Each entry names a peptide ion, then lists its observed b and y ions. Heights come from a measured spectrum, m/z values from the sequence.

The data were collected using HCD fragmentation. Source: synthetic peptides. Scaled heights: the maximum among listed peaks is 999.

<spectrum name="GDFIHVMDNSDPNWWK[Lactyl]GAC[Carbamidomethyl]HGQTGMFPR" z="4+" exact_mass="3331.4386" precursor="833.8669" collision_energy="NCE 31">
<mz>607.302 669.336 659.793 893.430 570.267 1030.489 272.172 515.748 175.119 800.376 708.350 915.403 419.240 320.124 173.056 814.844 836.408 845.031 595.763 721.804 1092.480 1363.579 945.930 1116.478 1002.951 1190.519 550.281 1318.578 447.219 1814.759 1392.090 1029.446 354.679 1220.515 421.190 1442.600 433.208 672.297 1053.450</mz>
<rel_int>999 963 806 799 730 677 584 530 518 414 334 334 332 280 205 199 192 187 179 179 152 150 142 124 113 53 48 48 35 35 34 33 31 28 27 25 24 23 17</rel_int>
<ion>"y5" "b6" "y12 2+" "y8" "b5" "y9" "y2" "y9 2+" "y1" "b7" "y6" "b8" "y3" "b3" "b2" "b14 2+" "y7" "y21 3+" "y10 2+" "b13 2+" "y27 3+" "b23 2+" "y15 2+" "b10" "y16 2+" "y10" "y4" "y12" "y8 2+" "b15" "b24 2+" "b9" "y6 2+" "b20 2+" "y11 3+" "b13" "b4" "b16 3+" "b27 3+"</ion>
</spectrum>

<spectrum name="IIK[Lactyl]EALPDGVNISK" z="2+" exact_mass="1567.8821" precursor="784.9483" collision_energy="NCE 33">
<mz>829.441 1013.563 1142.605 617.362 147.113 942.525 427.292 461.272 1342.721 627.371 234.145 227.175 556.334 732.389 347.229 560.340 740.455</mz>
<rel_int>999 250 218 216 199 197 183 164 114 107 96 91 83 53 50 21 17</rel_int>
<ion>"y8" "y10" "y11" "y6" "y1" "y9" "b3" "y4" "y12" "b5" "y2" "b2" "b4" "y7" "y3" "y5" "b6"</ion>
</spectrum>

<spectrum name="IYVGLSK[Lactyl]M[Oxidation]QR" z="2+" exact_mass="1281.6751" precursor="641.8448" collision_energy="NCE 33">
<mz>907.467 175.119 277.155 1006.535 737.361 850.445 650.329 1169.598 369.184 503.771 303.178 433.245 425.726 376.223 450.213 633.361</mz>
<rel_int>999 811 785 643 520 131 130 104 87 78 60 56 54 49 42 35</rel_int>
<ion>"y7" "y1" "b2" "y8" "y5" "y6" "y4" "y9" "y5 2+" "y8 2+" "y2" "b4" "y6 2+" "b3" "y3" "b6"</ion>
</spectrum>

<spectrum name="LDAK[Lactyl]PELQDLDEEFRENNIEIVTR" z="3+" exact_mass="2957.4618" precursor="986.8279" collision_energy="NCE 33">
<mz>1230.106 175.119 824.918 229.118 938.974 1117.058 300.155 500.271 1342.158 996.487</mz>
<rel_int>999 255 166 152 140 113 87 82 65 52</rel_int>
<ion>"y20 2+" "y1" "y13 2+" "b2" "y15 2+" "y18 2+" "b3" "b4" "b22 2+" "y16 2+"</ion>
</spectrum>

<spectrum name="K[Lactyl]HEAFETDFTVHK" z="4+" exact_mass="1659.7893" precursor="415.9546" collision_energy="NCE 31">
<mz>147.113 338.182 538.262 484.288 685.330 467.225 631.356 316.182 383.240 424.219 746.383 269.635 234.116 488.740 814.373 847.431 343.169 373.695 1030.448 562.275 242.648 976.473 283.148 169.595 662.314 487.565 915.421 192.124 730.844 1194.579 1177.516</mz>
<rel_int>999 439 308 257 214 174 154 112 95 79 66 61 54 31 29 27 24 22 19 19 13 10 10 9 8 7 6 4 3 3 2</rel_int>
<ion>"y1" "b2" "b4" "y4" "b5" "b3" "y5" "y5 2+" "y3" "y7 2+" "y6" "b4 2+" "b3 2+" "y8 2+" "b6" "y7" "b5 2+" "y6 2+" "b8" "y9 2+" "y4 2+" "y8" "y7 3+" "b2 2+" "y11 2+" "y12 3+" "b7" "y3 2+" "y12 2+" "y10" "b9"</ion>
</spectrum>

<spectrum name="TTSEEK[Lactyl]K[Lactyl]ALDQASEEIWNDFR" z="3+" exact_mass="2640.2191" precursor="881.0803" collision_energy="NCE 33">
<mz>737.337 322.187 1195.538 979.463 850.421 1266.575 1108.506 551.257 1019.489 175.119 948.452 748.336 203.103 437.214 1132.573 1509.661 723.852 510.248 1247.600 474.730 548.220 1394.634 847.394 947.453 419.177 1446.696</mz>
<rel_int>999 829 673 456 423 300 298 281 219 213 162 134 102 98 83 82 66 64 63 51 51 47 33 32 25 24</rel_int>
<ion>"y5" "y2" "y9" "y7" "y6" "y10" "y8" "y4" "b8" "y1" "b7" "b6" "b2" "y3" "b9" "y12" "b12 2+" "b8 2+" "b10" "b7 2+" "b5" "y11" "y14 2+" "y15 2+" "b4" "b12"</ion>
</spectrum>

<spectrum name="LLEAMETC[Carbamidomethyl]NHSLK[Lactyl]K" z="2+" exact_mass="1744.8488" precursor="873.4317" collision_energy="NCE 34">
<mz>227.175 147.113 347.229 356.218</mz>
<rel_int>999 647 504 489</rel_int>
<ion>"b2" "y1" "y2" "b3"</ion>
</spectrum>

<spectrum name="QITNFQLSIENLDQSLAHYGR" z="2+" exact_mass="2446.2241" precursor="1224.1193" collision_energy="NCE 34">
<mz>1602.787 931.474 1402.671 532.263 1273.628 175.119 1715.871 395.204 603.300 932.484 1046.501 803.416 242.150 604.309 1515.755 232.140 1516.764 1844.939 1843.930 1159.585 716.384 457.241 343.198</mz>
<rel_int>999 939 736 608 602 562 507 507 480 445 419 415 409 387 383 370 345 235 209 205 142 133 89</rel_int>
<ion>"y14" "y8" "y12" "y4" "y11" "y1" "y15" "y3" "y5" "b8" "y9" "y7" "b2" "b5" "y13" "y2" "b13" "b16" "y16" "y10" "y6" "b4" "b3"</ion>
</spectrum>